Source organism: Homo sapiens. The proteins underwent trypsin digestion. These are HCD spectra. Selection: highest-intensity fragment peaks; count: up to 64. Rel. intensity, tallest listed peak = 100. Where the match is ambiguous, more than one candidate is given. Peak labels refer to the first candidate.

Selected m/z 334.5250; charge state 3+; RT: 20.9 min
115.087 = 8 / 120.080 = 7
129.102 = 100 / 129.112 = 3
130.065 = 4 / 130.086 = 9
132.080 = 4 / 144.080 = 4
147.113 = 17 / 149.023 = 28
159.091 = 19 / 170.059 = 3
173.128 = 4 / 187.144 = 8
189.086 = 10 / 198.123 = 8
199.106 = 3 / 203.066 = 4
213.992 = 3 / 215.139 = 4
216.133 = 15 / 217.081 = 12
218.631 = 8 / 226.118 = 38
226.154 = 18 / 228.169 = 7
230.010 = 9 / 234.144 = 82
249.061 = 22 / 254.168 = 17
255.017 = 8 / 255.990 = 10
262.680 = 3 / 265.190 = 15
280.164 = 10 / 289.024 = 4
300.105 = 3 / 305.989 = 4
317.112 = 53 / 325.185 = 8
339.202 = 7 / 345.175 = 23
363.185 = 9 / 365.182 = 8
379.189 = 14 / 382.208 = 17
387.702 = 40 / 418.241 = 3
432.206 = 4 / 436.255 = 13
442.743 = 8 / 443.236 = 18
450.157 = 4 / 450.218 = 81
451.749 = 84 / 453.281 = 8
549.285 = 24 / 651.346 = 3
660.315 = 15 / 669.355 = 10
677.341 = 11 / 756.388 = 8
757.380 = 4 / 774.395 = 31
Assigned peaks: {"147.113": "y1 +K", "234.144": "y2 +S", "363.185": "y3 +E", "450.218": "y4 +S", "549.285": "y5 +V", "677.341": "y6 +Q", "774.395": "y7 +P", "387.702": "y7++", "451.749": "y8++ +K", "228.169": "b2 +VK", "453.281": "b4 +PQ", "129.102": "y1-H2O", "130.086": "y1-NH3", "216.133": "y2-H2O", "345.175": "y3-H2O", "432.206": "y4-H2O", "660.315": "y6-NH3", "756.388": "y7-H2O", "379.189": "y7-NH3++", "442.743": "y8-H2O++", "443.236": "y8-NH3++", "436.255": "b4-NH3", "218.631": "b4-NH3++", "189.086": "SE-CO internal", "198.123": "PQ-CO internal", "217.081": "SE internal", "226.118": "PQ internal", "226.154": "KP internal", "325.185": "PQV internal"}
Proposed sequence: VKPQVSESK, probability 0.99
Formula: C43H76N12O15; Error: -2.1 ppm; Cleavages seen: 8 of 8; Source protein: Acyl-coenzyme A thioesterase 8 (ACOT8, O14734); Residues: 310-318; Measured neutral mass: 1000.553 Da